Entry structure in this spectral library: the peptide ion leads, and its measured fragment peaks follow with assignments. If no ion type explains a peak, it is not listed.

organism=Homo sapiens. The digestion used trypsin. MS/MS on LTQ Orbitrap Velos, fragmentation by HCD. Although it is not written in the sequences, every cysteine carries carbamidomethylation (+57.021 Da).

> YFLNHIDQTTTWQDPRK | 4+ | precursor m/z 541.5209
101.071; 5 imm. Q,
110.071; 8 imm. H,
120.081; 25 imm. F,
129.102; 17 y1-H2O,
130.086; 3 y1-NH3,
136.075; 100 imm. Y,
147.112; 5 y1,
159.091; 25 imm. W,
200.138; 3 int. LN-CO,
228.133; 2 int. LN,
254.161; 2 int. PR,
283.143; 19 a2,
311.138; 3 b2,
365.192; 5 int. LNH,
400.265; 44 y3,
643.349; 8 y5,
930.474; 6 y7,
1031.520; 3 y8
Match confidence: 99%

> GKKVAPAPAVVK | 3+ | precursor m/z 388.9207
129.102; 100 y1-H2O,
130.086; 26 y1-NH3,
147.113; 40 y1,
169.097; 59 b2-NH3,
186.123; 11 b2,
228.170; 6 y2-H2O,
240.134; 5 int. APA,
246.181; 27 y2,
257.173; 22 y5++,
268.165; 62 int. VAP,
291.191; 7 b6++,
326.710; 6 b7++,
337.186; 7 int. APAP,
345.249; 16 y3,
367.232; 16 int. PAVV,
413.286; 5 b4,
416.285; 24 y4,
467.296; 8 b5-NH3,
484.323; 20 b5,
513.338; 76 y5,
584.373; 13 y6,
652.412; 12 b7,
681.428; 10 y7
Match confidence: 99%